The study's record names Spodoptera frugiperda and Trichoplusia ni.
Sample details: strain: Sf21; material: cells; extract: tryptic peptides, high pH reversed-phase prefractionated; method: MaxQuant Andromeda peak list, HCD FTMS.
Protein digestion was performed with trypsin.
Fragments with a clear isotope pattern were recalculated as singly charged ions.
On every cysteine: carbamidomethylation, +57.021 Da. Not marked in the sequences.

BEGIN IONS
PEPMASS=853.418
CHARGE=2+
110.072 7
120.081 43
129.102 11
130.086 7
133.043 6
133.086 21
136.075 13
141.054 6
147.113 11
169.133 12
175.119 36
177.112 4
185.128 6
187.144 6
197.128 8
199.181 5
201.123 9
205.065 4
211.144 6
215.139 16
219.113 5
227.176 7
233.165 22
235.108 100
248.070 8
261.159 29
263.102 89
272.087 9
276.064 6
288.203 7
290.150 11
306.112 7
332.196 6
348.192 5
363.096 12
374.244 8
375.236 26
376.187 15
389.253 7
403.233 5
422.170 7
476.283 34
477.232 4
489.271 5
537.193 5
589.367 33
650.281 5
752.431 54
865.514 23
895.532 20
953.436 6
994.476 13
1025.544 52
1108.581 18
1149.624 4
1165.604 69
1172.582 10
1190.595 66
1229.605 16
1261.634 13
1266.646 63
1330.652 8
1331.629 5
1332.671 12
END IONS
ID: DFLTGM[+15.9949]CLYLTSLR [near certain, 99%]
Modified residues: oxidation on M6
Elemental formula: C75H120N18O23S2
Calculated mass: 1704.8215 Da
Explained intensity: 71%
Cleavages seen: 12 of 13
Observed mass: 1704.821 Da
Matched peaks:
m/z 235.108: a2
m/z 263.102: b2
m/z 1165.604: y10-64
m/z 1266.646: y11-64
m/z 752.431: y6
m/z 1025.544: y8
m/z 120.081: Imm-F
m/z 175.119: y1
m/z 476.283: y4
m/z 589.367: y5
m/z 261.159: internal FL
m/z 375.236: y3
m/z 865.514: y7
m/z 233.165: internal FL-28
m/z 1108.581: y9-64
m/z 1229.605: y10
m/z 215.139: internal LT
m/z 376.187: b3
m/z 136.075: Imm-Y
m/z 1172.582: y9
m/z 201.123: internal SL
m/z 197.128: internal LT-18
m/z 1330.652: y11
m/z 306.112: internal TGM[+15.9949]
m/z 288.203: y2
m/z 133.043: Imm-C(cam)
m/z 187.144: internal LT-28
m/z 348.192: a3
m/z 477.232: b4
m/z 205.065: internal GM[+15.9949]